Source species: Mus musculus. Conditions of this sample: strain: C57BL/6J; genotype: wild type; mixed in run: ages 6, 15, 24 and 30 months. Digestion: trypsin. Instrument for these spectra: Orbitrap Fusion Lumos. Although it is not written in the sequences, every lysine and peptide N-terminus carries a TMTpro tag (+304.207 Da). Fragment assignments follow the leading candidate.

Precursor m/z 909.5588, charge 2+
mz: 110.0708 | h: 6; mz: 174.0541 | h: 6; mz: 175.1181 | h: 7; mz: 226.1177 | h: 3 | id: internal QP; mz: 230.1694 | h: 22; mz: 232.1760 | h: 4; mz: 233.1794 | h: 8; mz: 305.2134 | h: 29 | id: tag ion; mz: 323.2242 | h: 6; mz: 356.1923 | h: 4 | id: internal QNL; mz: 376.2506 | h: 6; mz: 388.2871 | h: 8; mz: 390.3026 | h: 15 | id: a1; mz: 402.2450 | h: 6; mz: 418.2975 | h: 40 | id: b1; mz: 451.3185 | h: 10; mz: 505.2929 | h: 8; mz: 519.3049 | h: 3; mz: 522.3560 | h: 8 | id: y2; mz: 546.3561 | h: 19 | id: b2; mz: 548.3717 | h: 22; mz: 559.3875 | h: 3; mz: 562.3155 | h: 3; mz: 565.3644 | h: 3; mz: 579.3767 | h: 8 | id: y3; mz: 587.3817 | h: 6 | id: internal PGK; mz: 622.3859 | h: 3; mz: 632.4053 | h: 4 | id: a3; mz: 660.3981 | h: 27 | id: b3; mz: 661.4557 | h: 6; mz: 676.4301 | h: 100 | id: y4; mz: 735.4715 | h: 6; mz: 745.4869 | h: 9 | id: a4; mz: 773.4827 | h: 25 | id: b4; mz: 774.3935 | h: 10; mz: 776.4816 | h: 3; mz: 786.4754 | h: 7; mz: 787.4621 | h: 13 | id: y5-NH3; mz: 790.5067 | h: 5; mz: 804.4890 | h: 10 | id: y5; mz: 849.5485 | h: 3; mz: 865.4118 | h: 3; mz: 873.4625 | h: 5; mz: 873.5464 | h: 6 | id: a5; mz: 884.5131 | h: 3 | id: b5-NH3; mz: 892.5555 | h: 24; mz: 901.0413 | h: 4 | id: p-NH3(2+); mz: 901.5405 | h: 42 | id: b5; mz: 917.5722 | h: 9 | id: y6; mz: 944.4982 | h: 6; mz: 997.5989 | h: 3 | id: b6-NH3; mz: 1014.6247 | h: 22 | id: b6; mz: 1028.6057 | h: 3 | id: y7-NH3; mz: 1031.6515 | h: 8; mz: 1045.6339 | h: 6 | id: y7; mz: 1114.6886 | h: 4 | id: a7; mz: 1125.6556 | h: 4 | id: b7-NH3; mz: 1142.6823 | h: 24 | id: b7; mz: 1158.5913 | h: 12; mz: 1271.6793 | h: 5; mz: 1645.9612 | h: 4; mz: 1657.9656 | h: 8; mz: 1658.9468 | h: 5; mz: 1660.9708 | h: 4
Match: LQNLQLQPGKA (very strong, 99%)
Elemental formula: C69[13C]14H142N18[15N]4O22
Mass error: +0.6 ppm
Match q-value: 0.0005
Protein match: Sterol carrier protein 2 (Scp2, P32020)
Organism: Mus musculus
Order not shown by the fragments: K10-A11